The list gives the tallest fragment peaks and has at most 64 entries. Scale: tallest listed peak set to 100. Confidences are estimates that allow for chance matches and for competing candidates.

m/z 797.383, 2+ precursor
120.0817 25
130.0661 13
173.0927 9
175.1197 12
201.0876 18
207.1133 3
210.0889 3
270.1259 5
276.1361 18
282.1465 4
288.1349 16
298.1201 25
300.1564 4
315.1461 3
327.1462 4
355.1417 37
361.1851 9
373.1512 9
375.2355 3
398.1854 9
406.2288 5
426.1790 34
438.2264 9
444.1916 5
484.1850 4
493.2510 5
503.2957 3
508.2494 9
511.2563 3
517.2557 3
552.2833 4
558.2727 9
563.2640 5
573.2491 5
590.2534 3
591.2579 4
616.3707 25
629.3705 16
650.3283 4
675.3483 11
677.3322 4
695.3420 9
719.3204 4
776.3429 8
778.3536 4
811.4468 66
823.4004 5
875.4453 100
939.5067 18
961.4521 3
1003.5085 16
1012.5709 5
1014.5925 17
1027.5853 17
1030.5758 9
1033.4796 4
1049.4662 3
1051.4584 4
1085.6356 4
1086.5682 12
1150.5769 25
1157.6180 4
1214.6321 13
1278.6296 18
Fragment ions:
* 175.1197 = y1
* 375.2355 = y3
* 503.2957 = y4
* 650.3283 = y5
* 875.4453 = y7
* 438.2264 = y7++
* 1003.5085 = y8
* 1150.5769 = y9
* 1278.6296 = y11
* 373.1512 = b3
* 444.1916 = b4
* 591.2579 = b5
* 719.3204 = b6
* 811.4468 = y7-CH4SO
* 406.2288 = y7-CH4SO++
* 939.5067 = y8-CH4SO
* 493.2510 = y8-H2O++
* 1086.5682 = y9-CH4SO
* 1157.6180 = y10-CH4SO
* 1214.6321 = y11-CH4SO
* 298.1201 = b2-H2O
* 355.1417 = b3-H2O
* 426.1790 = b4-H2O
* 573.2491 = b5-H2O
* 288.1349 = a2
* 563.2640 = a5
* 276.1361 = internal-FQ
* 315.1461 = internal-WGA
* 120.0817 = immonium F
Best candidate: EWGAFQPQM[Oxidation]QSLR
How sure: high
Calculated monoisotopic mass: 1592.7406 Da
Matched intensity: 66%
Cleavages seen: 9 of 12
Source protein: Beta-crystallin B1 (CRYBB1, P53674)
Organism: Homo sapiens
Measured neutral mass: 1592.751 Da
Stretches of unproven order: E1-W2, P7-Q8, S11-L12

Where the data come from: The sample originates from Homo sapiens. Frag. method: HCD.